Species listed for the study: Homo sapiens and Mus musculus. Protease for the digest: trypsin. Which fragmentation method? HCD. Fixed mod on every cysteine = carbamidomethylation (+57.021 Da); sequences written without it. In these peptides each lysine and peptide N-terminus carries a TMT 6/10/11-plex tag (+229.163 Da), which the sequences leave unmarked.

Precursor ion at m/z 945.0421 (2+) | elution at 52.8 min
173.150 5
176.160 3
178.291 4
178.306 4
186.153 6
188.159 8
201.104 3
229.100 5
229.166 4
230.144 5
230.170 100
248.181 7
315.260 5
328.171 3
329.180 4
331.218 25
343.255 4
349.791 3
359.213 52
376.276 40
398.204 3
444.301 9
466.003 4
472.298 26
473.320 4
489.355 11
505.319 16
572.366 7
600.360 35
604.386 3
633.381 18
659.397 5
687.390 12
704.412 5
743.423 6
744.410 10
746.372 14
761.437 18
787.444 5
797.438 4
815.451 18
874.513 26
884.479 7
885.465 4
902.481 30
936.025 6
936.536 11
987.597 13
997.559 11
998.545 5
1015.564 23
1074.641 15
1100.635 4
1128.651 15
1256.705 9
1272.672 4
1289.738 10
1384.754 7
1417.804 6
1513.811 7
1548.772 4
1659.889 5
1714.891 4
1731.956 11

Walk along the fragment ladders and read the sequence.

Precursor m/z = 945.0421, charge = 2+, neutral mass = 1888.070 Da.

y ladder, starting at 19.018 for water plus a proton, read from the C-terminus:
y1 376.276: +357.258 = K(+229.16)
y2 505.319: +129.043 = E
y3 633.381: +128.062 = Q
y4 761.437: +128.056 = Q
y5 874.513: +113.076 = L/I
y6 987.597: +113.084 = L/I
y7 1074.641: +87.044 = S
y9 1289.738: +215.097 = a gap that fits N + T, or Q + S (order open)
y10 1417.804: +128.066 = Q
From the last y ion to the whole peptide (MH+): 471.27 = a gap that fits E + L/I, or N + Q, after taking off the terminal +229.16 (order open)

b ions read from the N-terminal end; the starting point is a proton (1.007):
b1 359.213: +358.206 = E with the terminal +229.16
b2 472.298: +113.085 = L/I
b3 600.360: +128.062 = Q
b4 687.390: +87.030 = S
b5 815.451: +128.061 = Q
b6 902.481: +87.030 = S
b7 1015.564: +113.083 = L/I
b8 1128.651: +113.087 = L/I
b9 1256.705: +128.054 = Q
b10 1384.754: +128.049 = Q
b11 1513.811: +129.057 = E
From the last b ion to the whole peptide (MH+ - H2O): 357.26 = K(+229.16)

With a calculated mass of 1888.067 Da, ELQSQSLLQQEK is the matched peptide. These steps cannot tell L from I.

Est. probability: 99%
Identified fragments:
y1: 376.28
y2: 505.32
y3: 633.38
y4: 761.44
y5: 874.51
y6: 987.60
y7: 1074.64
y9: 1289.74
y10: 1417.80
b1: 359.21
b2: 472.30
b3: 600.36
b4: 687.39
b5: 815.45
b6: 902.48
b7: 1015.56
b8: 1128.65
b9: 1256.71
b10: 1384.75
b11: 1513.81
y4-18: 743.42
y4-17: 744.41
b5-18: 797.44
b6-18: 884.48
b6-17: 885.47
b7-18: 997.56
b7-17: 998.55
a1: 331.22
a2: 444.30
a3: 572.37
a4: 659.40
parent-18^2: 936.03
parent-17^2: 936.54
int(LQS): 329.18
whole tag: 230.17